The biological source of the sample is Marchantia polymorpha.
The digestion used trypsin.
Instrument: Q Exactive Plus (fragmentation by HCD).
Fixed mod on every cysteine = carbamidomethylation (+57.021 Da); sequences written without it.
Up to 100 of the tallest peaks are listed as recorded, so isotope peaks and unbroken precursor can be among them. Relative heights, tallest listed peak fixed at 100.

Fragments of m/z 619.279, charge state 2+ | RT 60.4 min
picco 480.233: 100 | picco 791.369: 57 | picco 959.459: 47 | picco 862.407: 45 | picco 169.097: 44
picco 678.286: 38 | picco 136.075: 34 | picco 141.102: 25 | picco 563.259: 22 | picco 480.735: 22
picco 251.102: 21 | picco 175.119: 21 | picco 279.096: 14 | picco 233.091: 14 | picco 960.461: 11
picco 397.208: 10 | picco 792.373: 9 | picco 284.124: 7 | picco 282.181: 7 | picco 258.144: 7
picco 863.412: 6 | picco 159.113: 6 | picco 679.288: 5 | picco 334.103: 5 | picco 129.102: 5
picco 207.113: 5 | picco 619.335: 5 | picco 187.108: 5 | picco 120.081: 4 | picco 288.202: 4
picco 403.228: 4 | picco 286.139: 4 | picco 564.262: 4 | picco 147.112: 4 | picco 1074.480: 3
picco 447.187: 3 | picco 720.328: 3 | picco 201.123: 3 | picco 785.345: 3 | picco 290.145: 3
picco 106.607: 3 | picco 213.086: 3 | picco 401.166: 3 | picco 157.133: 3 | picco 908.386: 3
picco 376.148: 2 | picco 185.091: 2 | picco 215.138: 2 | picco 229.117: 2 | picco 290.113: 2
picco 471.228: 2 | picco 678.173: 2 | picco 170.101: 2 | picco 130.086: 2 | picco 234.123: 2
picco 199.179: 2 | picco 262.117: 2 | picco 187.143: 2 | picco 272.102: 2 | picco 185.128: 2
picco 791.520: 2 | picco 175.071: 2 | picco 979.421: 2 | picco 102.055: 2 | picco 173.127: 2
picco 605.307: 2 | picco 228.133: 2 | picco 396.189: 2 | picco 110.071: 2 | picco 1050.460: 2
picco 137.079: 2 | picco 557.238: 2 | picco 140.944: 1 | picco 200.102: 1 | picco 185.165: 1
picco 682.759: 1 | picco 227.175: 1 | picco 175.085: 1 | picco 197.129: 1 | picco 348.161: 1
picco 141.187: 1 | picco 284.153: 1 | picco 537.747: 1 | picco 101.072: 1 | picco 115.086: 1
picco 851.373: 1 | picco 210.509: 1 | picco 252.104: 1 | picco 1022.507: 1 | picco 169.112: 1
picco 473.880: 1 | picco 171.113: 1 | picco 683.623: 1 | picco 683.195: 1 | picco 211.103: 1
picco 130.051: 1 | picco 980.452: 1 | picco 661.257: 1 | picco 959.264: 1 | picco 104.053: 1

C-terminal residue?
The residue is arginine (R).

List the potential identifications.
YDPALDCLDR
Assignment confidence: 0.99

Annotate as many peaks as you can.
175.119: y1+ | 290.145: y2+ | 403.228: y3+ | 563.259: y4+ | 678.286: y5+ | 791.369: y6+ | 396.189: y6++ | 862.407: y7+ | 959.459: y8+ | 480.233: y8++ | 1074.480: y9+ | 537.747: y9++ | 279.096: b2+ | 376.148: b3+ | 447.187: b4+ | 661.257: y5-NH3+ | 471.228: y8-H2O++ | 251.102: a2+ | 141.102: int(PA-CO) | 157.133: int(AL-CO) | 169.097: int(PA) | 185.091: int(DP-CO) | 185.128: int(AL) | 201.123: int(LD-CO) | 213.086: int(DP) | 229.117: int(LD) | 282.181: int(PAL) | 284.124: int(DPA) | 397.208: int(DPAL) | 557.238: int(PALDC) | 136.075: immonium Y | 137.079: immonium Y 13C | 170.101: int(PA) 13C | 252.104: a2+ 13C | 480.735: y8++ 13C | 564.262: y4+ 13C | 679.288: y5+ 13C | 792.373: y6+ 13C | 863.412: y7+ 13C | 960.461: y8+ 13C

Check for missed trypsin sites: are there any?
No missed cleavages.

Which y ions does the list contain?
y1, y2, y3, y4, y5, y6, y7, y8 and y9.

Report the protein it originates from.
COP9 signalosome complex subunit 6 (AXG93_1774s1460, A0A176W4C4), residues 63 to 72.